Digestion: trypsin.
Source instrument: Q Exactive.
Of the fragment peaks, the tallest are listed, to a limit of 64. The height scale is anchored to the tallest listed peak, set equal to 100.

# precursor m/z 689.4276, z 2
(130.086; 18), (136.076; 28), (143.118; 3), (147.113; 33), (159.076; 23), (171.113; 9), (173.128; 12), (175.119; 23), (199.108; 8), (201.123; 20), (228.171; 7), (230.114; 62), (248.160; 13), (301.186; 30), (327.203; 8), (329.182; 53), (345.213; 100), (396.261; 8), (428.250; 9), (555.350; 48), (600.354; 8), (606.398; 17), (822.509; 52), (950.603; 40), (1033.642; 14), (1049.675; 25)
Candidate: TGAVVKGPIPLPTK (99%)
Chemical formula: C64H112N16O17; Calculated mass: 1376.8391 Da; Error: +1.1 ppm; Intensity explained: 84%; Order taken from the database: T1-G2, G7-I9, P10-L11
Marked peaks:
(130.086; 18) (y1-NH3), (136.076; 28) (unassigned), (143.118; 3) (internal AV-CO), (147.113; 33) (y1), (159.076; 23) (b2), (171.113; 9) (internal AV), (173.128; 12) (unassigned), (175.119; 23) (unassigned), (199.108; 8) (internal PT), (201.123; 20) (unassigned), (228.171; 7) (internal VK), (230.114; 62) (b3), (248.160; 13) (y2), (301.186; 30) (a4), (327.203; 8) (y3-H2O), (329.182; 53) (b4), (345.213; 100) (y3), (396.261; 8) (internal KGPI), (428.250; 9) (b5), (555.350; 48) (y5), (600.354; 8) (unassigned), (606.398; 17) (unassigned), (822.509; 52) (y8), (950.603; 40) (y9), (1033.642; 14) (b11), (1049.675; 25) (y10)